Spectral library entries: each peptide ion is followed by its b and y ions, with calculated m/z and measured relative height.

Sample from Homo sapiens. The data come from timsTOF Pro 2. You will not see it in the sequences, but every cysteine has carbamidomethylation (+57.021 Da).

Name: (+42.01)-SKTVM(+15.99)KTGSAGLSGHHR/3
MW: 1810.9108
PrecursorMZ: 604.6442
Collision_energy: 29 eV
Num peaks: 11
417.720 82 y8++
417.723 61 b7++
489.747 53 y10++
604.318 100 y12++
605.296 97 b5
706.374 43 y6
763.396 34 y7
834.433 43 y8
834.439 35 b7
978.486 16 y10
978.492 12 b9

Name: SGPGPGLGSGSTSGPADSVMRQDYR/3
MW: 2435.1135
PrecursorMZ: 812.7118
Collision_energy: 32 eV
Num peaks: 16
299.135 85 b4
338.182 63 y2
453.209 52 y3
566.293 57 b7
710.347 17 b9
791.868 61 y14++
863.894 66 y16++
935.921 13 y18++
992.463 44 y19++
1020.974 57 y20++
1049.977 74 b23++
1069.500 59 y21++
1099.501 74 b14
1131.508 39 b24++
1382.618 32 b17
1394.648 100 y12

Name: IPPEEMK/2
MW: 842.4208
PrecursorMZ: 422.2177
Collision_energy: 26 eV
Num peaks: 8
211.144 27 b2
278.153 26 y2
407.196 14 y3
536.238 14 y4
566.282 7 b5
633.291 100 y5
697.323 20 b6
730.344 47 y6

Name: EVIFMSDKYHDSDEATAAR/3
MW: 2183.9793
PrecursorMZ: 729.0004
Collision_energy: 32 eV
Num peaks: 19
229.118 70 b2
342.202 81 b3
489.271 45 b4
489.278 20 y5
536.736 49 y10++
618.268 66 y11++
625.797 96 b10++
682.315 70 y12++
683.311 59 b11++
726.827 45 b12++
783.345 73 y14++
784.340 55 b13++
820.380 87 y8
848.862 52 b14++
848.865 73 y15++
922.399 48 y16++
935.406 10 y9
978.941 100 y17++
1072.465 55 y10

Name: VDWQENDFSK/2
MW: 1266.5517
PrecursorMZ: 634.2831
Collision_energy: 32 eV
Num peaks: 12
234.145 71 y2
381.213 63 y3
401.182 34 b3
496.240 54 y4
529.241 48 b4
610.283 72 y5
658.283 14 b5
739.326 94 y6
867.384 100 y7
887.353 34 b7
1053.464 80 y8
1168.491 17 y9

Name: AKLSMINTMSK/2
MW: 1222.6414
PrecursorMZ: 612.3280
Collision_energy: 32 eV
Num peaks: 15
313.223 50 b3
365.185 30 y3
400.255 47 b4
466.233 28 y4
531.296 8 b5
580.276 21 y5
644.380 20 b6
693.360 34 y6
758.423 5 b7
824.400 34 y7
859.471 20 b8
911.432 88 y8
990.511 26 b9
1024.517 100 y9
1077.543 11 b10

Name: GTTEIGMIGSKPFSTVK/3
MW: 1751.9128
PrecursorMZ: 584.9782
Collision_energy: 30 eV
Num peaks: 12
434.261 13 y4
475.769 31 y9++
502.251 65 b5
586.803 12 b12++
597.831 25 y11++
626.342 100 y12++
678.382 10 y6
682.884 51 y13++
747.405 60 y14++
797.929 93 y15++
803.397 42 b8
1251.677 24 y12

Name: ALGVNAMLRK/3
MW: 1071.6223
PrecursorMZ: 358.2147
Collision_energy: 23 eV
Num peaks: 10
303.214 51 y2
366.713 10 y6++
416.247 48 y7++
416.298 52 y3
444.758 43 y8++
501.300 78 y9++
547.338 56 y4
618.376 100 y5
732.419 87 y6
888.508 45 y8

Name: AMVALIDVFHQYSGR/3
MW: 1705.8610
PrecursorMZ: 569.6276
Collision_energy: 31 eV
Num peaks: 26
203.085 12 b2
232.140 14 y2
302.153 24 b3
319.172 11 y3
373.190 6 b4
374.180 16 y6++
447.714 15 y7++
482.236 12 y4
486.274 4 b5
497.249 21 y8++
554.762 38 y9++
610.294 5 y5
611.304 100 y10++
667.846 70 y11++
694.855 11 b12++
703.365 84 y12++
747.353 61 y6
752.899 44 y13++
813.454 7 b8
818.419 18 y14++
894.422 50 y7
993.490 20 y8
1108.517 38 y9
1221.601 14 y10
1334.685 4 y11
1388.703 13 b12